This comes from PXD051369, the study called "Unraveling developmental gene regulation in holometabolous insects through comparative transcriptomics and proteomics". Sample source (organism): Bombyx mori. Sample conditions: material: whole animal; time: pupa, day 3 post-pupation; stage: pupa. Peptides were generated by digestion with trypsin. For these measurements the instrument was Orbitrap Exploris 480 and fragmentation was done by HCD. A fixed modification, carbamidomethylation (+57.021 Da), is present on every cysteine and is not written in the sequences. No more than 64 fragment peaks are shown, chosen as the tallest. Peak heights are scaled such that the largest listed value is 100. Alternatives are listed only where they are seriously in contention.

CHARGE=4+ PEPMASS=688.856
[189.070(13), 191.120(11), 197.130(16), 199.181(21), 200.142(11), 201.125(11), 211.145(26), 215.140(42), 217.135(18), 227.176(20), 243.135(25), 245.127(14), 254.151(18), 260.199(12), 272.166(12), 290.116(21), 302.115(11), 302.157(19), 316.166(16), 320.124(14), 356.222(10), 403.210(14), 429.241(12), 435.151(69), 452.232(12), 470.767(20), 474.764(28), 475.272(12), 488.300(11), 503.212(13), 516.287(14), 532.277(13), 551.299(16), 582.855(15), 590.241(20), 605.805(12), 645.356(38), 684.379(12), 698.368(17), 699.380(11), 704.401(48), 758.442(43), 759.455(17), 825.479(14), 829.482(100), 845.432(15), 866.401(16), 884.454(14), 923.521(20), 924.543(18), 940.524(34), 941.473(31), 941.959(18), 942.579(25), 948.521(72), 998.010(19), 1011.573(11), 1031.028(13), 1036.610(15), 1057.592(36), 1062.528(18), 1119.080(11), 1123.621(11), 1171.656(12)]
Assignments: 260.199: y2, 684.379: y6, 605.805: y10++, 941.473: y16++, 998.010: y17++, 1062.528: y18++, 1119.080: y19++, 215.140: b2, 272.166: b3, 403.210: b4, 516.287: b5, 197.130: b2-H2O, 254.151: b3-H2O
Call: ITGMLLEIDNSELLHM[+15.9949]LEHAESLK - fairly high
Chemical formula: C119H198N30O40S2
Intensity explained: 17%
Cleavages seen: 10 of 23
Precursor neutral mass: 2751.395 Da
Likely also present: HHWYLEPSMYESDVMFFVYNR [z=4] - 452.232: y3, 551.299: y4, 698.368: y5, 866.401: b6